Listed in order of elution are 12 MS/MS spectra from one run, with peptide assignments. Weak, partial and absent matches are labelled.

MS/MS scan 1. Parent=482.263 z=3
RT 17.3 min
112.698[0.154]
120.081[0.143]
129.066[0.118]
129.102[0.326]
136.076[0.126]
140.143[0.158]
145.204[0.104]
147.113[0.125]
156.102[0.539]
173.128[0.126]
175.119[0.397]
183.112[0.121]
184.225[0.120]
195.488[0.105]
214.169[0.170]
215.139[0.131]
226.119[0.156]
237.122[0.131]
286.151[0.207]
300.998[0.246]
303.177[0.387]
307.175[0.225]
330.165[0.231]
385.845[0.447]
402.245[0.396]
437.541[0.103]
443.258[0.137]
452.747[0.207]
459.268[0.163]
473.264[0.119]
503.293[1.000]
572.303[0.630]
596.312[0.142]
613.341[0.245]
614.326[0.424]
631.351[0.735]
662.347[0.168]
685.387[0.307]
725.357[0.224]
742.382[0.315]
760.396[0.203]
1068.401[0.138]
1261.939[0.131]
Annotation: 503.293 is y4; 631.351 is y5; 572.303 is b4; 614.326 is y5-NH3; 175.119 is y1; 402.245 is y3; 303.177 is y2; 742.382 is y6-H2O; 685.387 is b5; 613.341 is y5-H2O; 330.165 is internal K(+72.02)E; 307.175 is y5-H2O^2; 286.151 is y2-NH3; 760.396 is y6; 226.119 is b2-NH3; 443.258 is b3
Hits:
#1 NKK(+72.02)ELEQTVQR | more likely than not, 75%
#2 none of these | less likely, 25%
Neutral mass: 1443.767 Da

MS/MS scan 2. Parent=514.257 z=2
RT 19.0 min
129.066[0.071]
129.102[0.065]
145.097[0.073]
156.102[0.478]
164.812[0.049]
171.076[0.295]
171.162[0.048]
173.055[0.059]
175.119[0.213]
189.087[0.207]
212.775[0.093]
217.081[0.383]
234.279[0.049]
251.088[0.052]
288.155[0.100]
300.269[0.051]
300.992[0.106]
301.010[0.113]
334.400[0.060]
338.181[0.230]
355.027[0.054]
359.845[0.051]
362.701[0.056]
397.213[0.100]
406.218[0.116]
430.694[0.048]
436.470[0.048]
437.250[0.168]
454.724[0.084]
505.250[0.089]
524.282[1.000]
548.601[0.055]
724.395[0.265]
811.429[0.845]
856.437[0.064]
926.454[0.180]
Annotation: 524.282 is y4; 811.429 is y6; 217.081 is b2; 724.395 is y5; 338.181 is y2; 175.119 is y1; 189.087 is a2; 926.454 is y7; 437.250 is y3; 406.218 is y6^2; 288.155 is internal SK(+72.02); 397.213 is y6-H2O^2; 505.250 is parent-H2O^2; 454.724 is y7-H2O^2; 362.701 is y5^2
Hits:
#1 TDSK(+72.02)SVYR | highly likely, 90%
Formula: C43H70N12O17; Calculated mass: 1026.4982 Da; Matched intensity: 67%; Cleavages seen: 7 of 7; Neutral mass: 1026.499 Da; Order taken from the database: none

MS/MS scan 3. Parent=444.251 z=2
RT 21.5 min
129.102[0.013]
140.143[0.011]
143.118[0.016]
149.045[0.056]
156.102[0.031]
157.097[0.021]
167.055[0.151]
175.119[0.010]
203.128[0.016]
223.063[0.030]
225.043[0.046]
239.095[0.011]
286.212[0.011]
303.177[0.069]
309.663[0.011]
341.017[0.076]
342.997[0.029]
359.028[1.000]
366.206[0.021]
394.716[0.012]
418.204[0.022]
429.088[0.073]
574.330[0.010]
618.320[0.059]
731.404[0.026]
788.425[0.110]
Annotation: 788.425 is y6; 303.177 is y2; 618.320 is y4; 731.404 is y5; 418.204 is y3; 157.097 is b2; 366.206 is y5^2; 129.102 is a2; 394.716 is y6^2; 309.663 is y4^2; 175.119 is y1
Hits:
#1 VGLK(+72.02)DQR | highly likely, 90%
Formula: C37H66N12O13; Calculated mass: 886.4872 Da; Matched intensity: 19%; Cleavages seen: 6 of 6; Neutral mass: 886.487 Da; Order taken from the database: none

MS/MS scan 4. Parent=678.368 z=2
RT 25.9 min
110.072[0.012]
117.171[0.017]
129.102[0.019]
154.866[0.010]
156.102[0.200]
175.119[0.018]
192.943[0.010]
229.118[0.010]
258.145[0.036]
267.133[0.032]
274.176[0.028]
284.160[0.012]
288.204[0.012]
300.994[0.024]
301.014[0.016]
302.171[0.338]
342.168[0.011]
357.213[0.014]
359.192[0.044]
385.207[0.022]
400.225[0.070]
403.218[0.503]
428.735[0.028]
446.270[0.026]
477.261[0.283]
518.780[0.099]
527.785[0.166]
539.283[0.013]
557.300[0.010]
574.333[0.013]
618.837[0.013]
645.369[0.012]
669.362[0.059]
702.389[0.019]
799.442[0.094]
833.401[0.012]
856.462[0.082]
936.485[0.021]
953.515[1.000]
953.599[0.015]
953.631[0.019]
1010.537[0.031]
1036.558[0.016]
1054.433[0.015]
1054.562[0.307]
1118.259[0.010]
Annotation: 953.515 is y10; 403.218 is b3; 302.171 is b2; 1054.562 is y11; 477.261 is y10^2; 527.785 is y11^2; 518.780 is y11-H2O^2; 799.442 is y8; 856.462 is y9; 400.225 is y8^2; 669.362 is parent-H2O^2; 428.735 is y9^2; 274.176 is a2; 446.270 is y4; 385.207 is b3-H2O; 936.485 is y10-NH3; 702.389 is y7; 175.119 is y1; 1036.558 is y11-H2O; 574.333 is y5; 618.837 is y12-H2O^2; 539.283 is b5-H2O; 645.369 is y6; 284.160 is b2-H2O; 288.204 is y2
Hits:
#1 TK(+72.02)TPGPGAQSALR | highly likely, 90%
Formula: C57H98N18O20; Calculated mass: 1354.7205 Da; Matched intensity: 85%; Cleavages seen: 10 of 12; Neutral mass: 1354.721 Da; Order taken from the database: T1-K2, S10-A11

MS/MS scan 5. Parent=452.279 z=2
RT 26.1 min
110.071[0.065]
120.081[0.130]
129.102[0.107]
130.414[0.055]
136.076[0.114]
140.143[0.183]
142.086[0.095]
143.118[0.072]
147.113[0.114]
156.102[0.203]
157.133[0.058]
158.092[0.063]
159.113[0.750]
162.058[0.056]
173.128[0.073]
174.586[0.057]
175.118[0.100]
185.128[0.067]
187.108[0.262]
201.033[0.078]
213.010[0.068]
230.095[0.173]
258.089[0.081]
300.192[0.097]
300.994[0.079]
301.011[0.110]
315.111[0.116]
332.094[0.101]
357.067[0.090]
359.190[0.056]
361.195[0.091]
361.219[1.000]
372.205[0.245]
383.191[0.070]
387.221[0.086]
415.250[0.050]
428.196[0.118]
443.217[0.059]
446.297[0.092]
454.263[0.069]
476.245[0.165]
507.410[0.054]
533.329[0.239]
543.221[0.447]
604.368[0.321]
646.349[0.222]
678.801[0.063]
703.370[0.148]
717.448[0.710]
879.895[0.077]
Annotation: 159.113 is a2; 717.448 is y6; 604.368 is y5; 187.108 is b2; 533.329 is y4; 147.113 is y1; 129.102 is y1-H2O; 300.192 is b3; 446.297 is y3; 387.221 is internal SK(+72.02)V; 359.190 is internal ASK(+72.02)
Hits:
#1 SVLASK(+72.02)VK | highly likely, 90%
Formula: C40H74N10O13; Calculated mass: 902.5437 Da; Matched intensity: 35%; Cleavages seen: 5 of 7; Neutral mass: 902.543 Da; Order taken from the database: S1-V2, K6-V7

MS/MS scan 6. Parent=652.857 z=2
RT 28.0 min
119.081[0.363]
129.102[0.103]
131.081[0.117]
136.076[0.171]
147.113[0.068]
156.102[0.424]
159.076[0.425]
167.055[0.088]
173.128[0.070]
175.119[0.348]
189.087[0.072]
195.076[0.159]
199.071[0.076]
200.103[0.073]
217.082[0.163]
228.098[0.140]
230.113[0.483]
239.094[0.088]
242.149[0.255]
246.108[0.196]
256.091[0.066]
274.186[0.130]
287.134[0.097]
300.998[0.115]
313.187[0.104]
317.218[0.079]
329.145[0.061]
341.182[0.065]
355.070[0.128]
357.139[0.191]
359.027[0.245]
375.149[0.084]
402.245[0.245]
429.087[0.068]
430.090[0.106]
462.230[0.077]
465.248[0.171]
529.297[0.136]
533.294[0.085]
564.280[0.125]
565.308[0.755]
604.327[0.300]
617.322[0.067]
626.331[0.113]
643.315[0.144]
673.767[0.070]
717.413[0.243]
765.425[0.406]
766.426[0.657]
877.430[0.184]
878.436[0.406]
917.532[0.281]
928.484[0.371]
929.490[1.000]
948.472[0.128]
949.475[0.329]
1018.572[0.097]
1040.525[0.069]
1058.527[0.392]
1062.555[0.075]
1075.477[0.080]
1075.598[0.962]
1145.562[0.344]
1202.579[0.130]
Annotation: 1075.598 is y10; 230.113 is b2; 604.327 is y6; 917.532 is y8; 717.413 is y7; 529.297 is y10-H2O^2; 129.102 is y1-H2O; 287.134 is b3; 1018.572 is y9; 533.294 is y5; 317.218 is y3; 147.113 is y1
Hits:
#1 TQGTK(+72.02)IASEGLK | highly likely, 90%
Formula: C55H97N15O21; Calculated mass: 1303.6983 Da; Matched intensity: 21%; Cleavages seen: 8 of 11; Neutral mass: 1303.699 Da; Order taken from the database: T1-Q2, S8-E9, G10-L11

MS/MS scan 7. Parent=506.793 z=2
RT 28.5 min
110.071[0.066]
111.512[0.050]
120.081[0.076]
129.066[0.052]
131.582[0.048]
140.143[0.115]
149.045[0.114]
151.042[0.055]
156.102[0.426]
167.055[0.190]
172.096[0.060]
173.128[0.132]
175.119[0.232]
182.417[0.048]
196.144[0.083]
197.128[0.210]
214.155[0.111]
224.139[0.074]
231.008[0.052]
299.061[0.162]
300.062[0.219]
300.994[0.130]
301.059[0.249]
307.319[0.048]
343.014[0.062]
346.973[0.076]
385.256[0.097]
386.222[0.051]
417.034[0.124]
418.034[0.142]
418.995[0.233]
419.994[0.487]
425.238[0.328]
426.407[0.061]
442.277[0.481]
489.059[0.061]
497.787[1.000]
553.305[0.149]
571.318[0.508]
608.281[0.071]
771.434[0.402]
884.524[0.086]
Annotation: 497.787 is parent-H2O^2; 442.277 is y4; 771.434 is y6; 425.238 is b3-NH3; 175.119 is y1; 553.305 is b4-H2O; 214.155 is a2; 385.256 is y3; 884.524 is y7; 224.139 is b2-H2O; 386.222 is y6^2
Hits:
#1 QLK(+72.02)EGPLR | highly likely, 90%
Formula: C44H77N13O14; Calculated mass: 1011.5713 Da; Matched intensity: 41%; Cleavages seen: 5 of 7; Neutral mass: 1011.571 Da; Order taken from the database: K3-E4, P6-L7

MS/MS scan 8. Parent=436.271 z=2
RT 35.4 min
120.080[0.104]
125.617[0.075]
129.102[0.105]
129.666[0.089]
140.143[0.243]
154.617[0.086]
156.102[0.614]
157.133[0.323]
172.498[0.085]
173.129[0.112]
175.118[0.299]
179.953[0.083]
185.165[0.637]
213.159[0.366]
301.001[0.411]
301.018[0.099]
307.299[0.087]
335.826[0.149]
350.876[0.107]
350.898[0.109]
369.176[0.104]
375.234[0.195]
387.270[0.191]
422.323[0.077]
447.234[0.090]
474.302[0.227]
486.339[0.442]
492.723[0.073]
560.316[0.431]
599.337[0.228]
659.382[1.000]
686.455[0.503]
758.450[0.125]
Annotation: 659.382 is y5; 185.165 is a2; 213.159 is b2; 175.118 is y1; 474.302 is y3; 375.234 is y2; 758.450 is y6
Hits:
#1 LVANVK(+72.02)R | highly likely, 90%
#2 IVVNLTGR | less likely, 5%
Formula: C38H70N12O11; Calculated mass: 870.5287 Da; Matched intensity: 36%; Cleavages seen: 5 of 6; Neutral mass: 870.527 Da; Order taken from the database: A3-N4

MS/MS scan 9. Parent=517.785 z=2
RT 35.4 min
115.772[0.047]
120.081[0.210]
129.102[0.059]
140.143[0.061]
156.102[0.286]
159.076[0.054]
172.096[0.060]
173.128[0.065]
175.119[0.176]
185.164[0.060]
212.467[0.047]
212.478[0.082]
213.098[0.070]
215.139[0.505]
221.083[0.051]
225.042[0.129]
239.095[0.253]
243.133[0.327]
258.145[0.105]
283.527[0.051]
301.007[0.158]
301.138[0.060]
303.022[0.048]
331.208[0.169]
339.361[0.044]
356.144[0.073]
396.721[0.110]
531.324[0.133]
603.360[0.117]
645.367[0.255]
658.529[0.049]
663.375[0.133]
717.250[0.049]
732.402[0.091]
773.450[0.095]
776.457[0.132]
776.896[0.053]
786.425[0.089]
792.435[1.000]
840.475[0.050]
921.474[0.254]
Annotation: 792.435 is y6; 215.139 is a2; 243.133 is b2; 645.367 is y5; 921.474 is y7; 120.081 is imm F; 175.119 is y1; 331.208 is y3; 531.324 is y4; 396.721 is y6^2; 258.145 is internal K(+72.02)G
Hits:
#1 LEFNK(+72.02)GVR | highly likely, 90%
Formula: C46H75N13O14; Calculated mass: 1033.5556 Da; Matched intensity: 55%; Cleavages seen: 6 of 7; Neutral mass: 1033.555 Da; Order taken from the database: G6-V7

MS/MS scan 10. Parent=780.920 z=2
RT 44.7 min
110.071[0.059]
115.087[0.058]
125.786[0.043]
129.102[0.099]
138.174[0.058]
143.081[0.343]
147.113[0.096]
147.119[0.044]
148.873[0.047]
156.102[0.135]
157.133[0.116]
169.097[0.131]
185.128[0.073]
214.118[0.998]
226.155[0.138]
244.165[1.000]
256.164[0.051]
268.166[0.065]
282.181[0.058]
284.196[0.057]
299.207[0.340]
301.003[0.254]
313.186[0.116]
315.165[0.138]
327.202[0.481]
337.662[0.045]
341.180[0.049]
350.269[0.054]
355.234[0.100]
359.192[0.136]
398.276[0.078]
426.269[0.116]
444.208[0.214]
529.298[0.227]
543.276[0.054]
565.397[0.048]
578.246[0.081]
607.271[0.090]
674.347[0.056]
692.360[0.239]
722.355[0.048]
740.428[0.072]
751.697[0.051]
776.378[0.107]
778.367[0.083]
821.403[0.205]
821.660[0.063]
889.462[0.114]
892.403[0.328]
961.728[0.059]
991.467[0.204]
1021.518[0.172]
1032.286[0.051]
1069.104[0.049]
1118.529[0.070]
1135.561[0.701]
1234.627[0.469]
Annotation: 244.165 is y2; 214.118 is b3; 1135.561 is y9; 327.202 is b4; 1234.627 is y10; 143.081 is b2; 299.207 is a4; 692.360 is y6; 529.298 is y5; 444.208 is internal NK(+72.02)E; 821.403 is y7; 1021.518 is y8; 226.155 is y2-H2O; 315.165 is internal NK(+72.02); 359.192 is y3; 426.269 is b5; 157.133 is internal AL-CO; 355.234 is internal AALV; 129.102 is y1-H2O; 147.113 is y1; 607.271 is internal NK(+72.02)EY; 398.276 is a5; 185.128 is internal AL; 740.428 is b7; 1118.529 is y9-NH3; 115.087 is a2; 284.196 is internal ALV; 674.347 is y6-H2O; 543.276 is internal VNK(+72.02)E; 256.164 is internal AAL; 341.180 is y3-H2O
Hits:
#1 AAALVNK(+72.02)EYGLDPK | highly likely, 90%
Formula: C70H113N17O23; Calculated mass: 1559.8195 Da; Matched intensity: 75%; Cleavages seen: 11 of 13; Neutral mass: 1559.825 Da; Order taken from the database: G10-L11

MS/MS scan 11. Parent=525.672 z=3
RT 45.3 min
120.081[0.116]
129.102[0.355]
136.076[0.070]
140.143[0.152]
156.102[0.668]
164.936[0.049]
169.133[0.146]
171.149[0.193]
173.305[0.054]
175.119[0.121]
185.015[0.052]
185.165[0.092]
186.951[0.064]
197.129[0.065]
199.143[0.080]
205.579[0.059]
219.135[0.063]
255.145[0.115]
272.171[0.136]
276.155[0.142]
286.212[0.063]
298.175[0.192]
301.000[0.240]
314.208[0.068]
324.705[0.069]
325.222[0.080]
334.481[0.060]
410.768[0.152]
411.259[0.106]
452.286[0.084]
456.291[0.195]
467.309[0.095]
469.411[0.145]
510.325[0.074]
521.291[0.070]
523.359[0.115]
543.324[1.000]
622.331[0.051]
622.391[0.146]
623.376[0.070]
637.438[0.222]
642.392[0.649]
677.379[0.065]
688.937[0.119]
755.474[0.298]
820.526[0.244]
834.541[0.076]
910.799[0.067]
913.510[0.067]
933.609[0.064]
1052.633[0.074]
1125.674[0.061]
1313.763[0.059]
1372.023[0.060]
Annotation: 543.324 is y5; 642.392 is y6; 755.474 is y7; 820.526 is b7; 456.291 is y4; 171.149 is a2; 298.175 is internal PK(+72.02); 410.768 is b7^2; 169.133 is internal PV-CO; 272.171 is y2; 175.119 is y1; 688.937 is y12^2; 255.145 is y2-NH3; 523.359 is b5; 411.259 is internal PK(+72.02)L; 467.309 is b8^2; 199.143 is b2; 325.222 is internal VKP; 510.325 is internal VPK(+72.02)L; 314.208 is internal K(+72.02)L; 197.129 is internal PV; 933.609 is b8; 286.212 is internal K(+72.02)L-CO
Hits:
#1 VVKPVPK(+72.02)LVSAIPR | highly likely, 90%
Formula: C74H131N19O18; Calculated mass: 1573.9919 Da; Matched intensity: 55%; Cleavages seen: 8 of 13; Neutral mass: 1573.994 Da; Order taken from the database: K3-V5, P6-K7, A11-I12

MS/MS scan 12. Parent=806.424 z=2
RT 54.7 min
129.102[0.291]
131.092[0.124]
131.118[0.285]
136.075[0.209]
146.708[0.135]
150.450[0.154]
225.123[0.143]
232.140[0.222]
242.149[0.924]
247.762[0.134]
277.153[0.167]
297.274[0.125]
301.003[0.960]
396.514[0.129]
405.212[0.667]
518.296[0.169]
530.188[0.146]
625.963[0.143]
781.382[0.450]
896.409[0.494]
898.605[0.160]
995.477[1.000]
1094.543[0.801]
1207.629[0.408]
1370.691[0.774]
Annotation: 995.477 is y8; 242.149 is b2; 1094.543 is y9; 1370.691 is y11; 405.212 is b3; 896.409 is y7; 781.382 is y6; 1207.629 is y10; 232.140 is y2; 136.075 is imm Y; 518.296 is b4; 277.153 is internal YL; 225.123 is b2-NH3
Hits:
#1 LQYLVVDYAK(+72.02)DGR | highly likely, 90%
Formula: C73H114N18O23; Calculated mass: 1610.8304 Da; Matched intensity: 70%; Cleavages seen: 7 of 12; Neutral mass: 1610.833 Da; Order taken from the database: L1-Q2, Y8-D11, G12-R13

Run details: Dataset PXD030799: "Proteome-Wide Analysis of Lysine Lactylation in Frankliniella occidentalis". Derived from Frankliniella sp. BIOUG14947-G11. The sample: material: whole insect; extract: anti-lactyllysine immunoaffinity enrichment. Digestion protease: trypsin. How were the spectra acquired? On Q Exactive HF, using HCD.